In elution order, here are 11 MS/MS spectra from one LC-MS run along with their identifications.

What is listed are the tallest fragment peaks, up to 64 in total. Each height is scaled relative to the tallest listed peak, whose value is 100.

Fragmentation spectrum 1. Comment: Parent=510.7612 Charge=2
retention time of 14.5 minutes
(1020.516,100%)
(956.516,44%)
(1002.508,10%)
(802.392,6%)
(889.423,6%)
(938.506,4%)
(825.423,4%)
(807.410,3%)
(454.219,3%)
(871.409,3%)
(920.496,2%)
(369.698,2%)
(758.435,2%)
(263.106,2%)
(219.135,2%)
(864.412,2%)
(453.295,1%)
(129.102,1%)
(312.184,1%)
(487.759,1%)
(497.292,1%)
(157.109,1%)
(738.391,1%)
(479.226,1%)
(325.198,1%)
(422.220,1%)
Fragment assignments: 219.135 y2 +SL | 864.412 y8 | 325.198 b3 +RPA | 453.295 b4 +K | 802.392 b7 +SM(+15.99)D | 889.423 b8 +S | 738.391 b7-CH4SO | 825.423 b8-CH4SO | 871.409 b8-H2O | 1020.516 p
Proposed peptide: RPAKSM(+15.99)DSL - fairly confident, 90%

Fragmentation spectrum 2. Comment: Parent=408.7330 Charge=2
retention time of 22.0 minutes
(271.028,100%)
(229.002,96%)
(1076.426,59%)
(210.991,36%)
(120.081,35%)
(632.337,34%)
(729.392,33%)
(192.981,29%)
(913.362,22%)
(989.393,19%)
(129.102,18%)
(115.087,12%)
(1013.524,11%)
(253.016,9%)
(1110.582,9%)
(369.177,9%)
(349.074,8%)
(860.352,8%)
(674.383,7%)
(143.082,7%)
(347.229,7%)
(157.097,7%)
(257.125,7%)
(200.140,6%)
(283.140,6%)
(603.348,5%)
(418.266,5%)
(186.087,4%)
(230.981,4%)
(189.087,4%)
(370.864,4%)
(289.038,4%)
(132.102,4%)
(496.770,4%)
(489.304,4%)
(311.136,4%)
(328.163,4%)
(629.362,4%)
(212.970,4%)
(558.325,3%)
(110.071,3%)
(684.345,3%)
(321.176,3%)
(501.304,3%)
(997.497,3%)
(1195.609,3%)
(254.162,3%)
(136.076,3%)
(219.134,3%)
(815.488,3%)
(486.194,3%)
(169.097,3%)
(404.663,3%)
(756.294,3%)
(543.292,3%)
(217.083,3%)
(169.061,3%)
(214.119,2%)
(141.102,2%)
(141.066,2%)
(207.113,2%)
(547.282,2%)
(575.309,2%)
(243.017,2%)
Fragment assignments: 132.102 y1 +L | 219.134 y2 +S | 347.229 y3 +K | 418.266 y4 +A | 489.304 y5 +A | 603.348 y6 +N | 674.383 y7 +A | 143.082 b2 +AA | 214.119 b3 +A | 328.163 b4 +N | 311.136 b4-NH3 | 115.087 a2
Proposed peptide: AAANAAKSL - fairly confident, 90%

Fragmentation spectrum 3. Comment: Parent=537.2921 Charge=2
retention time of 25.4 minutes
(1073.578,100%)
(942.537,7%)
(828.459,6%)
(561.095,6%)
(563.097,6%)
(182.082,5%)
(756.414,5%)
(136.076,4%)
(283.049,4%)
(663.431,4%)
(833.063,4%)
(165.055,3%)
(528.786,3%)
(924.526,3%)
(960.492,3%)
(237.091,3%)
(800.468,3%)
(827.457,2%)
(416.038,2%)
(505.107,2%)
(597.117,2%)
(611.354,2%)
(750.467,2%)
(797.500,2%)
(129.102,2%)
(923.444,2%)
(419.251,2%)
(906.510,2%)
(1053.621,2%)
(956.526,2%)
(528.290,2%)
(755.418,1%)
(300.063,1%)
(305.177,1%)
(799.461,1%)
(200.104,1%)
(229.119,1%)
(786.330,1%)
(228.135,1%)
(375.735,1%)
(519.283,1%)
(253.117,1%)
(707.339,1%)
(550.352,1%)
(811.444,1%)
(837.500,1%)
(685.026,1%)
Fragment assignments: 237.091 y2 +SM | 707.339 y7 | 960.492 y9 +PR | 663.431 b6 | 750.467 b7 +S | 375.735 b7 2+ | 837.500 b8 +S | 419.251 b8 2+ | 924.526 b9 +S | 906.510 b9-H2O | 528.290 p-H2O 2+ | 1073.578 p
Proposed peptide: LPRPAKSSSM - fairly confident, 90%

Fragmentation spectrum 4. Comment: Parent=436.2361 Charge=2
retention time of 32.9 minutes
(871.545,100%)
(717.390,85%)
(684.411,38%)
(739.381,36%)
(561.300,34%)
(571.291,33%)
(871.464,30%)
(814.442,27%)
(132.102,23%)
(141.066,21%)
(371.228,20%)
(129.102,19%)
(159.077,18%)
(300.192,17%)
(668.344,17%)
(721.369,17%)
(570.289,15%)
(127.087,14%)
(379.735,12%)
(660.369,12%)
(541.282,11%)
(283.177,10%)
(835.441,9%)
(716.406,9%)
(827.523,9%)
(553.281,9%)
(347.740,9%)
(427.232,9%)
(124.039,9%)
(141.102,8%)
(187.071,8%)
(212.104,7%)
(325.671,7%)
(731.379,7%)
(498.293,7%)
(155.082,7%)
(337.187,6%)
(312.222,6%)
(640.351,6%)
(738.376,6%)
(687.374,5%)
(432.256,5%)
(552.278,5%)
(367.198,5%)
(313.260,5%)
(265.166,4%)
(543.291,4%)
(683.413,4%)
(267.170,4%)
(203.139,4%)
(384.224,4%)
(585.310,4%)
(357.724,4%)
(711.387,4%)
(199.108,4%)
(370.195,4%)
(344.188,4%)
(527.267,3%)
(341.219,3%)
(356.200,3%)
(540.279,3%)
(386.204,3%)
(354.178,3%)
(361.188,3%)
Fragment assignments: 132.102 y1 +L | 432.256 y4 +RSG | 561.300 y5 +E | 660.369 y6 +V | 717.390 y7 +G | 814.442 y8 +P | 155.082 b2 +GP | 212.104 b3 +G | 543.291 y5-H2O | 127.087 a2 | 427.232 p-H2O 2+ | 871.464 p
Proposed peptide: GPGVERSGL - confident, 99%
Likely also present: GEGKPTPAL, 2+, precursor 435.24. Ions: 187.071 b2 | 203.139 y2 | 300.192 y3 | 498.293 y5 | 570.289 b6 | 683.413 y7 | 738.376 b8

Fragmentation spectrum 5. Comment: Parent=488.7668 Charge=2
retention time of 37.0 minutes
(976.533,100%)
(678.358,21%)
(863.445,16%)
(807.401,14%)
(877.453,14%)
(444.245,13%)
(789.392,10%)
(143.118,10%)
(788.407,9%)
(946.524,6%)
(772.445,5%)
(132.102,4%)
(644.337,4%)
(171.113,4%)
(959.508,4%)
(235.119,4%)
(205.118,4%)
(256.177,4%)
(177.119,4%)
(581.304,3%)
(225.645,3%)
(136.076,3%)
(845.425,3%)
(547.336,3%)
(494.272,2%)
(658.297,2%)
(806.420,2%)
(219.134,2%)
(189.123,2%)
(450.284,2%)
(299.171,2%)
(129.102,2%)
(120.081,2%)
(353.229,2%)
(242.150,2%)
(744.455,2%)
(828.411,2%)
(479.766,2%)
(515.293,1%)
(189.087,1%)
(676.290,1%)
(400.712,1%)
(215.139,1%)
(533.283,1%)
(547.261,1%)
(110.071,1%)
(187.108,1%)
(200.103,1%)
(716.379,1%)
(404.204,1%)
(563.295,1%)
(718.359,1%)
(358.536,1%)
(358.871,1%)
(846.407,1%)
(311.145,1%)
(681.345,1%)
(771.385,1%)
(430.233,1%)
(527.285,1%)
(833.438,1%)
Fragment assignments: 132.102 y1 +L | 189.123 y2 +G | 444.245 y5 +PSA | 581.304 y6 +H | 678.358 y7 +P | 806.420 y8 +Q | 877.453 y9 +A | 171.113 b2 +VA | 299.171 b3 +Q | 533.283 b5 +PH | 788.407 b8 +PSA | 845.425 b9 +G | 242.150 y3-H2O | 563.295 y6-H2O | 789.392 y8-NH3 | 771.385 b8-NH3 | 143.118 a2 | 547.261 PHPSAG internal | 110.071 immonium H
Proposed peptide: VAQPHPSAGL - confident, 99%

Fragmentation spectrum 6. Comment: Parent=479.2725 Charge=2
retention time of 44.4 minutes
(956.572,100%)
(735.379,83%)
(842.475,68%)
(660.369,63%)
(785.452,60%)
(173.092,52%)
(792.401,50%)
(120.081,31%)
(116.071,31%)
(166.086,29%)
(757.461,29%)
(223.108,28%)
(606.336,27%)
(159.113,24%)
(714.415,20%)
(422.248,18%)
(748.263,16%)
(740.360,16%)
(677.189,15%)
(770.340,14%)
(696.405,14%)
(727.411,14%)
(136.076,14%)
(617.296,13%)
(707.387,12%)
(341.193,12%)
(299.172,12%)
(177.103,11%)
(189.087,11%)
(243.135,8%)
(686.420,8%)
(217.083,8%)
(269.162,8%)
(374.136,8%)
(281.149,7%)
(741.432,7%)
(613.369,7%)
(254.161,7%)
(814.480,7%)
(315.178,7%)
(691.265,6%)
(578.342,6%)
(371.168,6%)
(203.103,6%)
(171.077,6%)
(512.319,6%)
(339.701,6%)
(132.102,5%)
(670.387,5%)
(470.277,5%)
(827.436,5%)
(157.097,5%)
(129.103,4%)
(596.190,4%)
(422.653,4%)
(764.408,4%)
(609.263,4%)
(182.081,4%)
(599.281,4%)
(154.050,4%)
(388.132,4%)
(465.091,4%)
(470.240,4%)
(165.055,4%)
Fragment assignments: 116.071 y1 +P | 173.092 y2 +G | 512.319 b4 | 613.369 b5 +T | 714.415 b6 +T | 785.452 b7 +A | 842.475 b8 +G | 696.405 b6-H2O | 686.420 a6 | 757.461 a7 | 814.480 a8
Proposed peptide: REILTTAGP - confident, 99%
Likely also present: SPRPPAEGF, 2+, precursor 479.24. Ions: 166.086 y1 | 223.108 y2 | 341.193 b3 | 606.336 b6 | 617.296 y6 | 735.379 b7 | 792.401 b8

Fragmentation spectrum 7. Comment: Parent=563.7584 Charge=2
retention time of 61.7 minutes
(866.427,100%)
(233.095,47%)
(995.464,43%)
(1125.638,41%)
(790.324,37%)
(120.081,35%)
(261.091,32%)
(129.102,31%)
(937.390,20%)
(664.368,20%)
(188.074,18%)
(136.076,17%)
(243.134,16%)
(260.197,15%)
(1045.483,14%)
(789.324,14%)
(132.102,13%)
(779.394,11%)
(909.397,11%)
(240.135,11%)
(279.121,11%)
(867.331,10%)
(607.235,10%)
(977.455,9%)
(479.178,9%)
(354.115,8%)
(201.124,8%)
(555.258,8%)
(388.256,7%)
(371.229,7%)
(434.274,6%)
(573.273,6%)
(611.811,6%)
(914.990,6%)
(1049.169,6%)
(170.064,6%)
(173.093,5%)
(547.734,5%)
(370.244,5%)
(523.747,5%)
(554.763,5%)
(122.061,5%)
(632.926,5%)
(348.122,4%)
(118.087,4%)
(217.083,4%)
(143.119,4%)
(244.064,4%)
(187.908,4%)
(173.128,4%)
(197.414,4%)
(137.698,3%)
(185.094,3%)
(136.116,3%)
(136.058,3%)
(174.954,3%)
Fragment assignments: 132.102 y1 +L | 260.197 y2 +K | 388.256 y3 +Q | 664.368 y5 +FE | 779.394 y6 +D | 866.427 y7 +S | 995.464 y8 +E | 261.091 b2 +ME | 348.122 b3 +S | 370.244 y3-H2O | 371.229 y3-NH3 | 977.455 y8-H2O | 233.095 a2 | 217.083 ES internal | 479.178 ESDF internal | 120.081 immonium F
Proposed peptide: MESDFEQKL - confident, 99%

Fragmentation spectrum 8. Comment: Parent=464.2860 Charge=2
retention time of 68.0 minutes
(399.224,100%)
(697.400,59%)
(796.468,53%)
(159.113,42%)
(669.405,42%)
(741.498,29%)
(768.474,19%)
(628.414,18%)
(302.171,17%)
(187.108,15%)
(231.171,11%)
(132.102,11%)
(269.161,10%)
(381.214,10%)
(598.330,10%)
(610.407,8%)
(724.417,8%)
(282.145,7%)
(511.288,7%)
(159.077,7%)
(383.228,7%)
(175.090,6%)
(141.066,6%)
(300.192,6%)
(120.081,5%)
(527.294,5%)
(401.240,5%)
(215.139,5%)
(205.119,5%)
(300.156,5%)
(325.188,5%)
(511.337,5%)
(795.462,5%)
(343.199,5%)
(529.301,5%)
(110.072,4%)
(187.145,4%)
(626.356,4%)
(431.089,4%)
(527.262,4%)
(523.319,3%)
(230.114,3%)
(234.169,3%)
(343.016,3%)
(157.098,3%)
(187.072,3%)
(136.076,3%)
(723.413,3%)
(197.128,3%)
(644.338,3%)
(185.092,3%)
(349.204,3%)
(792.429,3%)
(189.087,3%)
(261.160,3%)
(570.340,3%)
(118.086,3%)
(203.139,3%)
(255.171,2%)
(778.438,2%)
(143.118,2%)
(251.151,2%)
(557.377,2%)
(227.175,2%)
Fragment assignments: 132.102 y1 +L | 231.171 y2 +V | 557.377 y5 +RAV | 628.414 y6 +A | 741.498 y7 +L | 187.072 b2 +GE | 300.156 b3 +L | 527.294 b5 +AR | 598.330 b6 +A | 697.400 b7 +V | 349.204 b7 2+ | 796.468 b8 +V | 282.145 b3-H2O | 159.077 a2 | 570.340 a6 | 669.405 a7 | 768.474 a8
Proposed peptide: GELARAVVL - confident, 99%

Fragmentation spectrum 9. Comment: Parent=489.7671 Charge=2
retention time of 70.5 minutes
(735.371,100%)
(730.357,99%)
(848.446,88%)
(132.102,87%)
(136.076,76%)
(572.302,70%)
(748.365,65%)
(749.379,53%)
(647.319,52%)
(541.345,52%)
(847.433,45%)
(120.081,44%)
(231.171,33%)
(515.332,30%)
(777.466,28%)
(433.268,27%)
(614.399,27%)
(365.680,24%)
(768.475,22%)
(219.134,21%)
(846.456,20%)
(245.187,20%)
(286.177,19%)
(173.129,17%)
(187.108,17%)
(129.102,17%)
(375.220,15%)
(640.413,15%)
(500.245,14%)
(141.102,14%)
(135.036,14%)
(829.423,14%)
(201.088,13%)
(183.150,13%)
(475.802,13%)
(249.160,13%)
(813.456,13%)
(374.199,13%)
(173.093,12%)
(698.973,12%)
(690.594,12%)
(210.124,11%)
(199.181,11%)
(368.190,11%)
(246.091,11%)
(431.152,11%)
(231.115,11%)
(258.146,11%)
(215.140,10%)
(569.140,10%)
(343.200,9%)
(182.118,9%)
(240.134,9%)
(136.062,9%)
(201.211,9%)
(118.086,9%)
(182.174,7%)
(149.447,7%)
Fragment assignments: 132.102 y1 +L | 231.171 y2 +V | 258.146 b2 +KE | 500.245 b5 +NGA | 647.319 b6 +F | 748.365 b7 +T | 847.433 b8 +V | 240.134 b2-H2O | 730.357 b7-H2O | 365.680 b7-H2O 2+ | 829.423 b8-H2O | 120.081 immonium F
Proposed peptide: KENGAFTVL - confident, 99%

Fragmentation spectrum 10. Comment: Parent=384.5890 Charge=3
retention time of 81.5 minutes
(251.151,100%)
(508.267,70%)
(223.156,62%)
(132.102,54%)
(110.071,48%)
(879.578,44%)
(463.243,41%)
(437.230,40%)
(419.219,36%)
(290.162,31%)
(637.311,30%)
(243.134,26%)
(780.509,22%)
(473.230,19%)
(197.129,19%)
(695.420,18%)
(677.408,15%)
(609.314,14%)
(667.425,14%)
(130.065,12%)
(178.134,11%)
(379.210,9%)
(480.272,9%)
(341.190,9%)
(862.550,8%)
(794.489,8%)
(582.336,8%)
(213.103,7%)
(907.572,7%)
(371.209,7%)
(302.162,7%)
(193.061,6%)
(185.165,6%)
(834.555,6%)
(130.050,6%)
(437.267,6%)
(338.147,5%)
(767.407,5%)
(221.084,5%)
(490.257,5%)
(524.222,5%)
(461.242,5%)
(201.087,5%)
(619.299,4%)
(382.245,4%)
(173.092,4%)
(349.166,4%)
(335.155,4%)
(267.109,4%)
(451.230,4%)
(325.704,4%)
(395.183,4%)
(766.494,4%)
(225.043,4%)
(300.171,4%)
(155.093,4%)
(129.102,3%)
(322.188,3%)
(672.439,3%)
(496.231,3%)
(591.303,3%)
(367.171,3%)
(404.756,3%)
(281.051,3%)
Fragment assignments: 132.102 y1 +L | 582.336 b5 | 695.420 b6 +I | 794.489 b7 +V | 907.572 b8 +I | 677.408 b6-H2O | 667.425 a6 | 766.494 a7 | 879.578 a8
Proposed peptide: APREKIVILL - fairly confident, 90%

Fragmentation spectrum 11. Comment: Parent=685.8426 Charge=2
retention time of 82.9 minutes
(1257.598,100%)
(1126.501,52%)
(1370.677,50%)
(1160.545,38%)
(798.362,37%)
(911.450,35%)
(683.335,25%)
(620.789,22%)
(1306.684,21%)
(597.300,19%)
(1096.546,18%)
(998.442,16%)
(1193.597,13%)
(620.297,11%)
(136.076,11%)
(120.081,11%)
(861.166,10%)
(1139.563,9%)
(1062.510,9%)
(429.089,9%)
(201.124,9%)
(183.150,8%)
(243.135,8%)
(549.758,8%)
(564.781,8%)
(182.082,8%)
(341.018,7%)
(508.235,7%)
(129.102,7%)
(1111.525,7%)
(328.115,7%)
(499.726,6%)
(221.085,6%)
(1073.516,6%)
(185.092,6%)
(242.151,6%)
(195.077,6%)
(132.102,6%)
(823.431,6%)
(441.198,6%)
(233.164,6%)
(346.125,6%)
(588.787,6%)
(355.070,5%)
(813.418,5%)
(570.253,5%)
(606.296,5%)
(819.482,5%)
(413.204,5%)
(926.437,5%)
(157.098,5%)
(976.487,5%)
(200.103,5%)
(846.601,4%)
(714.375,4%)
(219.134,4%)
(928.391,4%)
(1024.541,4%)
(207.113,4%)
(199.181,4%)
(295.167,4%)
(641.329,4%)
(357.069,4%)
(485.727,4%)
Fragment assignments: 132.102 y1 +L | 926.437 y7 | 1073.516 y8 +F | 1160.545 y9 +S | 1257.598 y10 +P | 1111.525 b9 | 620.297 b10 2+ +Q | 242.151 y2-H2O | 243.135 y2-NH3 | 1096.546 y9-CH4SO | 1193.597 y10-CH4SO | 620.789 y10-NH3 2+ | 976.487 b8-CH4SO | 183.150 a2 | 1370.677 p | 120.081 immonium F | 136.076 immonium Y
Proposed peptide: IPSFERYM(+15.99)AQL - confident, 99%

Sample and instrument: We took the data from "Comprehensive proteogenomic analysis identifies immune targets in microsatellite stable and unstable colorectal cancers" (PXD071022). The sample was prepared from Homo sapiens. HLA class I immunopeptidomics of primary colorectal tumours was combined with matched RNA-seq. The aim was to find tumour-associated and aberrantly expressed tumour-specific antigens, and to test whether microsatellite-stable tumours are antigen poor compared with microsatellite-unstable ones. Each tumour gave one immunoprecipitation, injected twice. Experimental condition: material: primary tumor tissue (colon); clinical group: colorectal adenocarcinoma; extract: HLA class I peptides (W6/32 immunoprecipitation). Proteolytic digestion was not part of the sample preparation. The peptides were measured on Orbitrap Ascend.